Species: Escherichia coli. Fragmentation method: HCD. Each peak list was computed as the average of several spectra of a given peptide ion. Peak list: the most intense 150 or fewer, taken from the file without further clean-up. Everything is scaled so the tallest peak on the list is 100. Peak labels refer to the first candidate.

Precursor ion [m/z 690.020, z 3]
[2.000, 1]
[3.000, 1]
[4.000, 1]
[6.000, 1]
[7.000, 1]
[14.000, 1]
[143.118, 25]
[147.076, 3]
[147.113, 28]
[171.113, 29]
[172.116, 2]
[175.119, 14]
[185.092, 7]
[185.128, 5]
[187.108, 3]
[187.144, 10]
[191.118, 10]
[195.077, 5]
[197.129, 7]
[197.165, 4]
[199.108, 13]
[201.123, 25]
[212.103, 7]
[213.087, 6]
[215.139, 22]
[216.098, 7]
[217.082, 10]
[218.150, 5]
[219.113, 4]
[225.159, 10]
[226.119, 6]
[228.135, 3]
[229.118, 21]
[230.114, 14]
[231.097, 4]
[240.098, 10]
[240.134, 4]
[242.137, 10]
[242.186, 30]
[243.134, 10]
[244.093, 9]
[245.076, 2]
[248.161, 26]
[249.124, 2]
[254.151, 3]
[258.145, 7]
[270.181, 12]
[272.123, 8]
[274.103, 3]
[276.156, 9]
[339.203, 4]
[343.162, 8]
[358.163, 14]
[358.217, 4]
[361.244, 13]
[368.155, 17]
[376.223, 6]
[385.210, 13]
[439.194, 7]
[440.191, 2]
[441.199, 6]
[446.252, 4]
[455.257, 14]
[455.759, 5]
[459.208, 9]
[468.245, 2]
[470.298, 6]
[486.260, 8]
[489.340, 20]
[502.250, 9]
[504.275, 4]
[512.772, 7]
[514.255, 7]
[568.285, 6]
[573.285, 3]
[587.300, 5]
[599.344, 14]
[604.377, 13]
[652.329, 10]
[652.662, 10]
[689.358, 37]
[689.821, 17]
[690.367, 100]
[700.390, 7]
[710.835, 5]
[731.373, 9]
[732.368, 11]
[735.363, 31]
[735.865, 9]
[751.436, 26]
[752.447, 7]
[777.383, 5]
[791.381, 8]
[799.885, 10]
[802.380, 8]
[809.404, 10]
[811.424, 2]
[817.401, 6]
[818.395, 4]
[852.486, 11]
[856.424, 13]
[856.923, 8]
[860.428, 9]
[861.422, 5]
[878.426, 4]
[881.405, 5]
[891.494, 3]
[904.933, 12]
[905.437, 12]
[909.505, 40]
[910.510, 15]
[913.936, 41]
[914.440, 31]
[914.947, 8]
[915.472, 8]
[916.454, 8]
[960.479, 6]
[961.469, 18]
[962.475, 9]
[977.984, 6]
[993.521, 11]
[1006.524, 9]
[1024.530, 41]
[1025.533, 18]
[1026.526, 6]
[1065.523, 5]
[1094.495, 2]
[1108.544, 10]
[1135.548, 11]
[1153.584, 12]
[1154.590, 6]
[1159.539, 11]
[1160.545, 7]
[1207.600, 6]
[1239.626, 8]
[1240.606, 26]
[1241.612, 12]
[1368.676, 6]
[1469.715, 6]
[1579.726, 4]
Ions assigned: 147.11 (y1), 187.14 (internal LT-CO), 197.13 (internal LT-H2O), 201.12 (internal DL-CO), 212.10 (internal TQ-H2O), 213.09 (internal ET-H2O), 215.14 (internal LT), 216.10 (internal QS), 217.08 (internal SQ(deam)), 225.16 (b2-NH3), 229.12 (internal DL), 230.11 (internal TQ), 231.10 (internal ET), 242.19 (b2), 243.13 (internal LE), 245.08 (internal Q(deam)D), 248.16 (y2), 249.12 (internal TF), 274.10 (internal DGT), 339.20 (b3-H2O), 358.16 (internal DLE), 361.24 (y3), 376.22 (y6²⁺), 446.25 (y8-H2O²⁺), 455.26 (y8²⁺), 455.76 (y8²⁺ isotope), 459.21 (internal DLET), 470.30 (b4), 486.26 (internal KDLE), 489.34 (y4), 504.28 (internal FDKL), 512.77 (y9²⁺), 514.26 (b9-NH3²⁺), 568.29 (y10-H2O²⁺), 599.34 (b5), 604.38 (y5), 652.33 (y17³⁺), 652.66 (y17³⁺ isotope), 700.39 (b6), 735.36 (y13²⁺), 735.87 (y13²⁺ isotope), 751.44 (y6), 752.45 (y6 isotope), 791.38 (y14-NH3²⁺), 799.89 (y14²⁺), 811.42 (b7-NH3), 852.49 (y7), 856.42 (y15²⁺), 856.92 (y15²⁺ isotope), 891.49 (y8-H2O), 904.93 (y16-H2O²⁺), 905.44 (y16-H2O²⁺ isotope), 909.51 (y8), 910.51 (y8 isotope), 913.94 (y16²⁺), 914.44 (y16²⁺ isotope), 914.95 (y16²⁺ 2nd isotope), 915.47 (b8), 961.47 (b17²⁺), 977.98 (y17²⁺), 1006.52 (y9-H2O), 1024.53 (y9), 1025.53 (y9 isotope), 1026.53 (y9 2nd isotope), 1135.55 (y10-H2O), 1153.58 (y10), 1154.59 (y10 isotope), 1159.54 (b10), 1160.55 (b10 isotope), 1240.61 (y11), 1241.61 (y11 isotope), 1368.68 (y12), 1469.72 (y13), 1579.73 (b14)
Putative peptide: LKDLETQSQ(deam)DGTFDKLTK (95%)
PTMs: deamidation on Q9; Theoretical neutral mass: 2067.0372 Da; Source protein: Small ribosomal subunit protein uS2 (rpsB, P0A7V0); Protein's organism: Escherichia coli; Order taken from the database: none